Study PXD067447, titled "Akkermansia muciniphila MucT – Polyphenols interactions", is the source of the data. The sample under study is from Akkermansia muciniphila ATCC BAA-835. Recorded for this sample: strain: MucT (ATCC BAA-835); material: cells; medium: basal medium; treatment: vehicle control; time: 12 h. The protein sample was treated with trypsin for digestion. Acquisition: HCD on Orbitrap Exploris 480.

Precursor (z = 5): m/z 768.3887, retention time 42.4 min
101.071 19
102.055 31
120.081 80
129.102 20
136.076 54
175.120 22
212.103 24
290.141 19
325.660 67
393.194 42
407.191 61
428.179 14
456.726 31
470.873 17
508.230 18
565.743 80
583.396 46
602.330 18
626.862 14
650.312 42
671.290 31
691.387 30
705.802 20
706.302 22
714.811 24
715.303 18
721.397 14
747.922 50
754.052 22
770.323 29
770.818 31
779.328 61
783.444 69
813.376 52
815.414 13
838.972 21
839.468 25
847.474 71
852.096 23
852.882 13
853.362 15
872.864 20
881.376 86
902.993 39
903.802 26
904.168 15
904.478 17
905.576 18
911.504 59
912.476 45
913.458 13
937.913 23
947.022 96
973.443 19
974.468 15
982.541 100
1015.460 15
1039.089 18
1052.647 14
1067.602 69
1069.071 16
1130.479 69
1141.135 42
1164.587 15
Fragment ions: y(1) +R = 175.120, y(5) = 583.396, y(8) +GHK = 905.576, y(9) +F = 1052.647, y(11)^2 +EA = 626.862, y(12)^2 +E = 691.387, y(13)^2 +L = 747.922, y(14)^2 +A = 783.444, y(15)^2 +Q = 847.474, y(16)^2 +Q = 911.504, y(17)^2 +A = 947.022, y(18)^2 +A = 982.541, y(19)^2 +L = 1039.089, y(20)^2 +G = 1067.602, y(21)^2 +F = 1141.135, b(6)^2 = 290.141, b(7) +A = 650.312, b(7)^2 = 325.660, b(8) +Y = 813.376, b(8)^2 = 407.191, b(9)^2 +V = 456.726, b(10) +C = 1015.460, b(10)^2 = 508.230, b(11) +D = 1130.479, b(11)^2 = 565.743, b(13)^2 +PN = 671.290, b(14)^2 +S = 714.811, b(15)^2 +E = 779.328, b(17)^2 +FG = 881.376, b(18)^2 +L = 937.913, b(19)^2 +A = 973.443, y(15)-17^2 = 838.972, y(16)-17^2 = 902.993, b(14)-18^2 = 705.802, b(14)-17^2 = 706.302, b(15)-18^2 = 770.323, b(15)-17^2 = 770.818, b(17)-17^2 = 872.864, int(PN) = 212.103, int(PNSE) = 428.179, immonium Q = 101.071, immonium E = 102.055, immonium F = 120.081, immonium Y = 136.076, y(15)-17^2 M+1 = 839.468
Candidate sequences:
* RGHGGNAYVCDPNSEFGLAAQQALEEAFGHKPVLVR [confident]
Calculated mass: 3836.8805 Da
Precursor error: +6.9 ppm
Intensity explained: 83%
Bonds covered: 23 of 35
Protein: Peptidase M20 (Amuc_1759, B2UMM1)
Protein positions: 368-403
Organism: Akkermansia muciniphila
Neutral mass: 3836.907 Da